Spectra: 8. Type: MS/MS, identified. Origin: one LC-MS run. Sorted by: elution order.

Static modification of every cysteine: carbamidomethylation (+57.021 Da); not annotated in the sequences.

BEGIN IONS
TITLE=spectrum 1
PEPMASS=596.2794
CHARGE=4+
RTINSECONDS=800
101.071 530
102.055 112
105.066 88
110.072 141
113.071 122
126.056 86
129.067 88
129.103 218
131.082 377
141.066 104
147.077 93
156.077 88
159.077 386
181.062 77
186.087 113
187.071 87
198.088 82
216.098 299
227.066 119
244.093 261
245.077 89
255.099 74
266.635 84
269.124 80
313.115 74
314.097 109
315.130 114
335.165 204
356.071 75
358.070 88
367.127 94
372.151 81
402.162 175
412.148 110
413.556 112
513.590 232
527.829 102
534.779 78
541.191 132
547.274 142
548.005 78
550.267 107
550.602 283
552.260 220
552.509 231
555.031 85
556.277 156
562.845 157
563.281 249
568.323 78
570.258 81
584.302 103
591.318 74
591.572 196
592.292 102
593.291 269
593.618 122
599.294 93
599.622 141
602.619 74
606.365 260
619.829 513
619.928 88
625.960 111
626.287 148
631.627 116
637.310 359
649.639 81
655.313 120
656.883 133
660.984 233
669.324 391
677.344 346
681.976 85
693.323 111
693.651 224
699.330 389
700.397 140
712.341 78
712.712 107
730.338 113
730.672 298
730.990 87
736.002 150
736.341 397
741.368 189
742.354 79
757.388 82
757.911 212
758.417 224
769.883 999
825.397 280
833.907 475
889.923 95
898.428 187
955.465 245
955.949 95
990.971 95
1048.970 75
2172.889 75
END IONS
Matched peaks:
m/z 101.07: Imm-Q
m/z 102.06: Imm-E
m/z 110.07: Imm-H
m/z 131.08: a2
m/z 141.07: b2-H2O
m/z 159.08: b2
m/z 186.09: internal AN
m/z 187.07: internal DA
m/z 198.09: internal SQ-H2O
m/z 216.10: internal SQ
m/z 244.09: internal QD
m/z 266.64: y4^2
m/z 269.12: b3-H2O
m/z 315.13: internal QDA
m/z 335.17: y5^2
m/z 372.15: internal NEQ
m/z 402.16: b4
m/z 413.56: y10^3
m/z 513.59: y13^3
m/z 534.78: y8^2
m/z 556.28: y14^3
m/z 563.28: y9^2
m/z 599.29: y15^3
m/z 619.83: y10^2
m/z 637.31: y16^3
m/z 660.98: y17^3
m/z 669.32: y5
m/z 677.34: y11^2
m/z 699.33: y18^3
m/z 741.37: y12^2
m/z 769.88: y13^2
m/z 825.40: y14-NH3^2
m/z 833.91: y14^2
m/z 889.92: y15-NH3^2
m/z 898.43: y15^2
m/z 955.47: y16^2
m/z 990.97: y17^2
What it could be: {"ASQDANEQGQDLGKRDHHGRY": 0.99}
Theoretical neutral mass: 2381.0857 Da
Matched intensity: 52%
Order not shown by the fragments: A1-S2, K14-D16, H18-Y21

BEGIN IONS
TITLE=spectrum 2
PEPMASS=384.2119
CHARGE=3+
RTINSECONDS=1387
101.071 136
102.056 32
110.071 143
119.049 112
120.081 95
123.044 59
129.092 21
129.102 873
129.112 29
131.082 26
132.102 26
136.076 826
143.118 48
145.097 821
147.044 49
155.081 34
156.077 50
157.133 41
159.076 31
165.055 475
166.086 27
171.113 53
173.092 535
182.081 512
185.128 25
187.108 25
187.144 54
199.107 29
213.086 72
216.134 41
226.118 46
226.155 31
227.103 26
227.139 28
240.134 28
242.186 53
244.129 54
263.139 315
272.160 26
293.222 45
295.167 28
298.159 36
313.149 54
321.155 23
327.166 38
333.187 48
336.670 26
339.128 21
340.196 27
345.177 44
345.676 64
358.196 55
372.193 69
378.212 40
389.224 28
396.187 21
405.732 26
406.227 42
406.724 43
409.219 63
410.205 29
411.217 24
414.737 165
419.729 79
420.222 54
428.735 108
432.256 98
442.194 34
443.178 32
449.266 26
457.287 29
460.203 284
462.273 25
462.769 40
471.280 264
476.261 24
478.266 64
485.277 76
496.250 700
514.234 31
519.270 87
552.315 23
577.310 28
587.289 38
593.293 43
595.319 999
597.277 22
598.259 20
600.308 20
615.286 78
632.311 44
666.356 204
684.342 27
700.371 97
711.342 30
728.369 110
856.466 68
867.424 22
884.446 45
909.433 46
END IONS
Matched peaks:
m/z 101.07: Imm-Q
m/z 129.11: Imm-R
m/z 136.08: Imm-Y
m/z 182.08: y1
m/z 242.19: b2
m/z 295.17: y2
m/z 378.21: b6^2
m/z 419.73: b7-H2O^2
m/z 420.22: b7-NH3^2
m/z 428.74: b7^2
m/z 485.28: b4
m/z 514.23: internal QDNR
m/z 519.27: y8^2
m/z 552.32: y4
m/z 666.36: y5
m/z 856.47: b7
What it could be: {"LKQDNRTLY": 0.99}
Theoretical neutral mass: 1149.6142 Da
Matched intensity: 21%
Order not shown by the fragments: Q3-D4
Probably co-isolated: KDTDPDSKPF, 3+, precursor 383.85. Ions: y1 166.09, b2 244.13, y2 263.14, b3 345.18, b4 460.20, y4 478.27, y5 593.29

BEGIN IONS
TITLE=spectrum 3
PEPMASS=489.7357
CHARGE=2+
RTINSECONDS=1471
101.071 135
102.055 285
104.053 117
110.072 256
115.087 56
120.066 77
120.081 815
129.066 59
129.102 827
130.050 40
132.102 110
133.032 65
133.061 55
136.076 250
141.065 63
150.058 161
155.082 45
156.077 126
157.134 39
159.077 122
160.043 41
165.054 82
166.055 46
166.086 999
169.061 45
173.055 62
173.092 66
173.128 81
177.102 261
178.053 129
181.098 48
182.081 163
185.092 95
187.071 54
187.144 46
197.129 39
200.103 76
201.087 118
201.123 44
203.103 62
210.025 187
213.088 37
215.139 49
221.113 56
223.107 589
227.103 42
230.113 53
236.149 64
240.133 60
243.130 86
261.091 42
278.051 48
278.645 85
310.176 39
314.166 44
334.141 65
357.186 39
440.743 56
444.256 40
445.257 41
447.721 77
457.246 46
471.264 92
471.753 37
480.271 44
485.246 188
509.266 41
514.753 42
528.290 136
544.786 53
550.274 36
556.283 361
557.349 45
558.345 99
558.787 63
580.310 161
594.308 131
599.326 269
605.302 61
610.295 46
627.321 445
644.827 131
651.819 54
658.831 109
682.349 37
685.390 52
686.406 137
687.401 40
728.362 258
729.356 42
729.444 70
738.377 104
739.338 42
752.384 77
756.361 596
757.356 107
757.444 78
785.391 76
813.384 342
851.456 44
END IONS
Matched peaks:
m/z 101.07: Imm-Q
m/z 102.06: Imm-E
m/z 120.08: Imm-F
m/z 166.09: y1
m/z 223.11: y2
m/z 243.13: b4^2
m/z 278.65: b5^2
m/z 314.17: b6^2
m/z 334.14: y3-H2O
m/z 357.19: b3
m/z 485.25: b4
m/z 528.29: a5
m/z 556.28: b5
m/z 599.33: a6
m/z 610.30: b6-NH3
m/z 627.32: b6
m/z 728.36: a7
m/z 739.34: b7-NH3
m/z 756.36: b7
m/z 785.39: a8
m/z 813.38: b8
What it could be: {"REAQAAEGF": 0.99}
Theoretical neutral mass: 977.4567 Da
Matched intensity: 46%
Order not shown by the fragments: R1-A3

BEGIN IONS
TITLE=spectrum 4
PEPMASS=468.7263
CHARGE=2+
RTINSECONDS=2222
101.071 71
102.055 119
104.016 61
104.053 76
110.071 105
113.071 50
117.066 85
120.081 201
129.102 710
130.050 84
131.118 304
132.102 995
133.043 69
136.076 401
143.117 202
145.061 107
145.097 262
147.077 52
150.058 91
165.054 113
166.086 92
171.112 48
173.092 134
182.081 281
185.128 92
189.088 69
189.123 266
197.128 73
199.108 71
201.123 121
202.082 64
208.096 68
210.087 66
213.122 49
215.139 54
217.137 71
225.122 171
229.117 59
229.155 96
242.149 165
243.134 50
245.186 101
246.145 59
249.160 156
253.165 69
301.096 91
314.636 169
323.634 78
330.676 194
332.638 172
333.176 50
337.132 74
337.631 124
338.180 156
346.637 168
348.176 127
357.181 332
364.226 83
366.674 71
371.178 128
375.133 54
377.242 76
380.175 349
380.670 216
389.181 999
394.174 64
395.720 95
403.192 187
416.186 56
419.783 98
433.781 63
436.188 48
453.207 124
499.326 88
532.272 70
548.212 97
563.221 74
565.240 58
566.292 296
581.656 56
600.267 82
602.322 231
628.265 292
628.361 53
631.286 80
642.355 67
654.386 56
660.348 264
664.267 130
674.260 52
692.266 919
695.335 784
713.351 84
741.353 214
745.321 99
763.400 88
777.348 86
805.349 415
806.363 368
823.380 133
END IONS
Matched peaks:
m/z 102.06: Imm-E
m/z 104.05: Imm-M
m/z 117.07: a2
m/z 132.10: y1
m/z 145.06: b2
m/z 245.19: y2
m/z 330.68: y5-NH3^2
m/z 337.63: b6-H2O^2
m/z 346.64: b6^2
m/z 394.17: b7-H2O^2
m/z 416.19: b4
m/z 548.21: internal DRM(+15.99)E
m/z 563.22: b5
m/z 628.27: b6-CH4SO
m/z 664.27: a6
m/z 674.26: b6-H2O
m/z 692.27: b6
m/z 741.35: b7-CH4SO
m/z 805.35: b7
What it could be: {"GSDRM(+15.99)ELL": 0.98}
Theoretical neutral mass: 935.4382 Da
Matched intensity: 26%
Order not shown by the fragments: G1-S2, D3-R4

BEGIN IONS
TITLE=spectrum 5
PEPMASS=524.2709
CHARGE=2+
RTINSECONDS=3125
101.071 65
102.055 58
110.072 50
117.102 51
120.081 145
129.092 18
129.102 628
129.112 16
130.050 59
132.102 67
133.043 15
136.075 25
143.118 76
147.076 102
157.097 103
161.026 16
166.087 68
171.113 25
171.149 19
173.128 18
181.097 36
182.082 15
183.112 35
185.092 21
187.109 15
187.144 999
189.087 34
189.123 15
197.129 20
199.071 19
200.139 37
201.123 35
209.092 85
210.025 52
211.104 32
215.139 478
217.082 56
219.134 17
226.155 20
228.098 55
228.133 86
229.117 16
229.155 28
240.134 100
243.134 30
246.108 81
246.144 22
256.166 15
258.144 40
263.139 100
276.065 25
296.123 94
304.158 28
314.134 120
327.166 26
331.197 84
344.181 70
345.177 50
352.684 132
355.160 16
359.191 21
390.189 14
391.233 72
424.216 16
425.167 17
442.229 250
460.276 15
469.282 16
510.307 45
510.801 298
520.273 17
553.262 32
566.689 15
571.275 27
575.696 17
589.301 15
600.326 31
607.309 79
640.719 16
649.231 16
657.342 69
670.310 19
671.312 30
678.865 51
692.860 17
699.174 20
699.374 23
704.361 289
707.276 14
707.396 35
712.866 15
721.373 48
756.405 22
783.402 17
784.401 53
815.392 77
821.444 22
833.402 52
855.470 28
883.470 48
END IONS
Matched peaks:
m/z 102.06: Imm-E
m/z 120.08: Imm-F
m/z 166.09: y1
m/z 187.14: a2
m/z 197.13: b2-H2O
m/z 215.14: b2
m/z 263.14: y2
m/z 296.12: internal EPS-H2O
m/z 304.16: y5^2
m/z 314.13: internal EPS
m/z 327.17: internal SEK-H2O
m/z 344.18: b3
m/z 345.18: internal SEK
m/z 352.68: y6^2
m/z 391.23: y3
m/z 442.23: internal PSEK
m/z 520.27: y4
m/z 589.30: y5-H2O
m/z 607.31: y5
m/z 704.36: y6
m/z 815.39: y7-H2O
m/z 833.40: y7
What it could be: {"TLEPSEKPF": 0.99}
Theoretical neutral mass: 1046.5284 Da
Matched intensity: 47%
Order not shown by the fragments: T1-L2

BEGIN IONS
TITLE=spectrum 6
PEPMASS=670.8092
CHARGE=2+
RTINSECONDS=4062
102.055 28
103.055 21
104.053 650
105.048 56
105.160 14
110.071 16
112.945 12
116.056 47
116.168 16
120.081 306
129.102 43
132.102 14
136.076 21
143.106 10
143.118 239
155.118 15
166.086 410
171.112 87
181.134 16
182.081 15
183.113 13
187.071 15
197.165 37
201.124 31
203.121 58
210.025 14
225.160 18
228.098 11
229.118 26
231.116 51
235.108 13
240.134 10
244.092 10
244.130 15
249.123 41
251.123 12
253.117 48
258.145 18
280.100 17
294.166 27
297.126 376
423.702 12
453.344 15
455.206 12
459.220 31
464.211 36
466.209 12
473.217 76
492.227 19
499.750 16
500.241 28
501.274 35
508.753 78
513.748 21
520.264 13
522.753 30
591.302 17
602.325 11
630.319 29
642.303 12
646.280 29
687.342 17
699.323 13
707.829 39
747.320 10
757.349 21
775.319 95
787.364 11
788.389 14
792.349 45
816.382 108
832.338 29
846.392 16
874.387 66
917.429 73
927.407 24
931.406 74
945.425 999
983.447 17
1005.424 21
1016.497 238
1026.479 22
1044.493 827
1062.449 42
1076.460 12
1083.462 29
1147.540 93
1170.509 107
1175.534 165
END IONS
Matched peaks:
m/z 102.06: Imm-E
m/z 104.05: Imm-M
m/z 120.08: Imm-F
m/z 143.12: a2
m/z 166.09: y1
m/z 171.11: b2
m/z 183.11: internal IS-H2O
m/z 187.07: internal EG
m/z 201.12: internal IS
m/z 203.12: internal VM-CO
m/z 229.12: internal EV
m/z 231.12: internal VM
m/z 240.13: b3-H2O
m/z 258.15: b3
m/z 297.13: y2
m/z 464.21: b9-H2O^2
m/z 473.22: b9^2
m/z 501.27: b5
m/z 513.75: b10-H2O^2
m/z 522.75: b10^2
m/z 602.33: a6
m/z 630.32: b6
m/z 642.30: y11^2
m/z 687.34: b7
m/z 788.39: a8
m/z 816.38: b8
m/z 917.43: a9
m/z 927.41: b9-H2O
m/z 945.43: b9
m/z 1016.50: a10
m/z 1026.48: b10-H2O
m/z 1044.49: b10
m/z 1147.54: a11
m/z 1170.51: y10
m/z 1175.53: b11
What it could be: {"GISSREGEEVMF": 0.99}
Theoretical neutral mass: 1339.6078 Da
Matched intensity: 79%
Order not shown by the fragments: S4-R5

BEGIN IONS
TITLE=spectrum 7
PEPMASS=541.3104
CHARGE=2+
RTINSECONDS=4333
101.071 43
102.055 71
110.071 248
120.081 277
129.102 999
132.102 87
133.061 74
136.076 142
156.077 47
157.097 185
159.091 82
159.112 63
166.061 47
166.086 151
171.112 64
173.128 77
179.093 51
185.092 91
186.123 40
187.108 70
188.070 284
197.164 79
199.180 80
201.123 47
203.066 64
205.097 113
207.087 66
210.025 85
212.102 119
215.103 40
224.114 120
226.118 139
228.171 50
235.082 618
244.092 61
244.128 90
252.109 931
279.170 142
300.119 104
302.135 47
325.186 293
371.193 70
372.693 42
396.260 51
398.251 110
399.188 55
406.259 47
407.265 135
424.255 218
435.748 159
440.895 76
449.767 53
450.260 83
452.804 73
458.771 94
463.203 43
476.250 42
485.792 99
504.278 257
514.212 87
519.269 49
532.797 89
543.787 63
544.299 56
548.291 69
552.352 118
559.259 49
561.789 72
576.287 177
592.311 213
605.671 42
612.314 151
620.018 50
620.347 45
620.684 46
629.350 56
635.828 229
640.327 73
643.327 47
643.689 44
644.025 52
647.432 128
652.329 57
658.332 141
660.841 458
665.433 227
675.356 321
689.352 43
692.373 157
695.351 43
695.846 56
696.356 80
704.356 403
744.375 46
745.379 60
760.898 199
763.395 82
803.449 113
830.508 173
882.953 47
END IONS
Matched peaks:
m/z 110.07: Imm-H
m/z 120.08: Imm-F
m/z 166.09: y1
m/z 224.11: a2
m/z 235.08: b2-NH3
m/z 252.11: b2
m/z 279.17: y2
m/z 325.19: internal PNI
m/z 407.27: y3
m/z 424.26: internal PNIV
m/z 449.77: b8-H2O^2
m/z 450.26: b8-NH3^2
m/z 458.77: b8^2
m/z 463.20: b4
m/z 532.80: prec-NH3^2
m/z 548.29: a5
m/z 552.35: internal PNIVK
m/z 559.26: b5-NH3
m/z 576.29: b5
m/z 658.33: b6-NH3
m/z 665.43: internal PNIVKL
m/z 675.36: b6
m/z 803.45: b7
m/z 830.51: y7
What it could be: {"NHPNIVKLF": 0.99}
Theoretical neutral mass: 1080.6080 Da
Matched intensity: 38%
Order not shown by the fragments: N1-H2, P3-N4

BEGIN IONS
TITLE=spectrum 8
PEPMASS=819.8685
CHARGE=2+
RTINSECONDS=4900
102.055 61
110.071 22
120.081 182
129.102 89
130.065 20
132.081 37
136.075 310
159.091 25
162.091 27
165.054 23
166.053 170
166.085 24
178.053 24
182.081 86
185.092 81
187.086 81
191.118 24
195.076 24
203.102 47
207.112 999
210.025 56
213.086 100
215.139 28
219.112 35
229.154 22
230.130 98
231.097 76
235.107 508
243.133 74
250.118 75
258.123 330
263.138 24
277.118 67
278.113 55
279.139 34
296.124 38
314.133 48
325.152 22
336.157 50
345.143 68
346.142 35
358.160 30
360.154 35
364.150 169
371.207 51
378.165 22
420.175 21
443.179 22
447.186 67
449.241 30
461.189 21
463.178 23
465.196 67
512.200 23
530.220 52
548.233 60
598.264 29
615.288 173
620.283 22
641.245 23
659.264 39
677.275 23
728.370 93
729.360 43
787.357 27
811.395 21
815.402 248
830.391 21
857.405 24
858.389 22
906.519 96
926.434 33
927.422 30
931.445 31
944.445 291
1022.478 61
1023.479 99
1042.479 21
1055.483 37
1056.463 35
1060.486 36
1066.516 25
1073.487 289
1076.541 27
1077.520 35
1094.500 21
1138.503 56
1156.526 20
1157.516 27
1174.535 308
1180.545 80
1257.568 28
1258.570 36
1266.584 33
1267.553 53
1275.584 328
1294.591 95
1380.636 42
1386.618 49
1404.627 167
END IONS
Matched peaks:
m/z 102.06: Imm-E
m/z 120.08: Imm-F
m/z 136.08: Imm-Y
m/z 182.08: y1
m/z 185.09: internal TT-H2O
m/z 203.10: internal TT
m/z 207.11: a2
m/z 213.09: internal ET-H2O
m/z 231.10: internal ET
m/z 235.11: b2
m/z 250.12: internal NY-CO
m/z 277.12: internal FE
m/z 278.11: internal NY
m/z 336.16: a3
m/z 345.14: y2
m/z 346.14: b3-H2O
m/z 360.15: internal FET-H2O
m/z 364.15: b3
m/z 378.17: internal FET
m/z 447.19: b4-H2O
m/z 461.19: internal ETTE
m/z 465.20: b4
m/z 548.23: b5-H2O
m/z 598.26: y4-NH3
m/z 615.29: y4
m/z 677.28: b6-H2O
m/z 728.37: y5
m/z 815.40: y6
m/z 926.43: y7-H2O
m/z 927.42: y7-NH3
m/z 944.45: y7
m/z 1055.48: y8-H2O
m/z 1056.46: y8-NH3
m/z 1073.49: y8
m/z 1156.53: y9-H2O
m/z 1157.52: y9-NH3
m/z 1174.54: y9
m/z 1180.55: b10
m/z 1257.57: y10-H2O
m/z 1258.57: y10-H2O iso1
m/z 1275.58: y10
m/z 1294.59: b11
m/z 1386.62: y11-H2O
m/z 1404.63: y11
What it could be: {"SFETTEESLRNYY": 0.99}
Theoretical neutral mass: 1637.7209 Da
Matched intensity: 69%
Order not shown by the fragments: S1-F2

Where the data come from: The origin of the sample is Homo sapiens. Sample conditions: material: prefrontal cortex, sarkosyl-insoluble filament extract; clinical group: FTLD-TDP type C; extract: sarkosyl-insoluble, chymotrypsin digest; fraction: 1. Cleaved with chymotrypsin. Acquisition details: instrument Q Exactive Plus, fragmentation HCD.